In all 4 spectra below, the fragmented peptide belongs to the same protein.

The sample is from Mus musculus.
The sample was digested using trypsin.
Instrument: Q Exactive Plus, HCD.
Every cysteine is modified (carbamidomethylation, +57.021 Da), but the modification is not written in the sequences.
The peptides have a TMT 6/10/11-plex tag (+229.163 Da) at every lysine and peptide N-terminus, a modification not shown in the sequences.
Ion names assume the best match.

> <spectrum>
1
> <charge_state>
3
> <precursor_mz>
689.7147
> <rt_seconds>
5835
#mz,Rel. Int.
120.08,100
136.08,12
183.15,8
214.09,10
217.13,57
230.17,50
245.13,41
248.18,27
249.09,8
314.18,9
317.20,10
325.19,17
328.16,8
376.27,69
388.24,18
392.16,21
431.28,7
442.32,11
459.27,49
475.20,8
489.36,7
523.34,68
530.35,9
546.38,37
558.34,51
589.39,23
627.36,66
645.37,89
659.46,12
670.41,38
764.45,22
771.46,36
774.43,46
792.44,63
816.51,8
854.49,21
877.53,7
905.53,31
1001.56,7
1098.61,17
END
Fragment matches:
- 376.27: y1 +K
- 523.34: y2 +F
- 670.41: y3 +F
- 771.46: y4 +T
- 317.20: b1 +S
- 388.24: b2 +A
- 459.27: b3 +A
- 558.34: b4 +V
- 645.37: b5 +S
- 792.44: b6 +F
- 905.53: b7 +I
- 854.49: y5-64
- 1001.56: y6-64
- 1098.61: y7-64
- 627.36: b5-18
- 774.43: b6-18
- 431.28: a3
- 530.35: a4
- 764.45: a6
- 877.53: a7
- 217.13: int(PF-28)
- 245.13: int(PF)
- 249.09: int(M[Oxidation]T)
- 392.16: int(PFM[Oxidation])
- 120.08: Imm-F
- 230.17: intact tag
Plausible peptides:
* SAAVSFIPFM[Oxidation]TFFK [0.99]

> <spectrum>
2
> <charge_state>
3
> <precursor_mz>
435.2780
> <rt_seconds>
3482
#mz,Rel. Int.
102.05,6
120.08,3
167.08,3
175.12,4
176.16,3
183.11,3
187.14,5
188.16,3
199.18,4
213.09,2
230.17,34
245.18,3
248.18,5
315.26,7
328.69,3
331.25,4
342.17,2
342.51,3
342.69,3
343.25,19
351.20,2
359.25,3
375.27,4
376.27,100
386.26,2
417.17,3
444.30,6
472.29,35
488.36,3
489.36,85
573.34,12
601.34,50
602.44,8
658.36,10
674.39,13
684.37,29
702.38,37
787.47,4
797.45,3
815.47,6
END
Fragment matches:
- 376.27: y1 +K
- 489.36: y2 +L
- 245.18: y2(2+)
- 602.44: y3 +L
- 343.25: b1 +L
- 472.29: b2 +E
- 601.34: b3 +E
- 702.38: b4 +T
- 815.47: b5 +L
- 359.25: y1-17
- 684.37: b4-18
- 797.45: b5-18
- 315.26: a1
- 444.30: a2
- 573.34: a3
- 674.39: a4
- 787.47: a5
- 102.05: Imm-E
- 230.17: intact tag
Plausible peptides:
* LEETLLK [0.98]

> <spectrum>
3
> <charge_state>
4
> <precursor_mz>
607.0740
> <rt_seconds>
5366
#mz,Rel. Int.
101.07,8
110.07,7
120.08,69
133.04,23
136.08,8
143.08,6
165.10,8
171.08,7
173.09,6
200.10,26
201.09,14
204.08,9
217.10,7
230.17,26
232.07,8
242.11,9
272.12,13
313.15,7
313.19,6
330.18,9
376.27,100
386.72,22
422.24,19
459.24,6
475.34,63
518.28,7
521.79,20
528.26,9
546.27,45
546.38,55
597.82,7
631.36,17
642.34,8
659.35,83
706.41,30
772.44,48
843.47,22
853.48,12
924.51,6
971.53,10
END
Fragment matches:
- 376.27: y1 +K
- 475.34: y2 +V
- 546.38: y3 +A
- 706.41: y4 +C
- 853.48: y5 +F
- 924.51: y6 +A
- 459.24: b2 +DN
- 546.27: b3 +S
- 659.35: b4 +I
- 772.44: b5 +I
- 843.47: b6 +A
- 971.53: b7 +Q
- 528.26: b3-18
- 518.28: a3
- 631.36: a4
- 143.08: int(AA)
- 173.09: int(AT)
- 200.10: int(AQ)
- 201.09: int(AE)
- 204.08: int(CA-28)
- 232.07: int(CA)
- 272.12: int(AAE)
- 313.19: int(IAQ)
- 101.07: Imm-Q
- 120.08: Imm-F
- 133.04: Imm-C(cam)
- 230.17: intact tag
Plausible peptides:
* DNSIIAQATSAAEAFCAVK [0.99]

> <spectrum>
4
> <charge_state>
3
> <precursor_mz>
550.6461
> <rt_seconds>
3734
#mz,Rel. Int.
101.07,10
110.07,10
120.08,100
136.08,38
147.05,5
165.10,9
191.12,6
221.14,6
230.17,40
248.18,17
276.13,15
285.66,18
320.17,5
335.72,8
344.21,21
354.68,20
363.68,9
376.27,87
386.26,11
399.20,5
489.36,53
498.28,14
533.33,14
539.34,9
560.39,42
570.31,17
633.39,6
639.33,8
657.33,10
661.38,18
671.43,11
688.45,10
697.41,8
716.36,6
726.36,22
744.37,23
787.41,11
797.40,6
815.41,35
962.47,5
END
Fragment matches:
- 376.27: y1 +K
- 489.36: y2 +L
- 560.39: y3 +A
- 688.45: y4 +Q
- 344.21: b2 +GG
- 570.31: b4 +PE
- 744.37: b6 +SS
- 815.41: b7 +A
- 962.47: b8 +F
- 671.43: y4-17
- 639.33: b5-18
- 726.36: b6-18
- 797.40: b7-18
- 787.41: a7
- 276.13: int(FQ)
- 101.07: Imm-Q
- 120.08: Imm-F
- 230.17: intact tag
Plausible peptides:
* GGPESSAFQALK [0.99]

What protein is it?
Interferon gamma inducible protein 47 (Ifi47, Q99M59).

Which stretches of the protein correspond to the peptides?
LEETLLK (248-254), SAAVSFIPFMTFFK (294-307), DNSIIAQATSAAEAFCAVK (361-379), GGPESSAFQALK (380-391).

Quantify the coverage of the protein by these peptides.
They cover 12% of the protein, 52 of its 420 residues.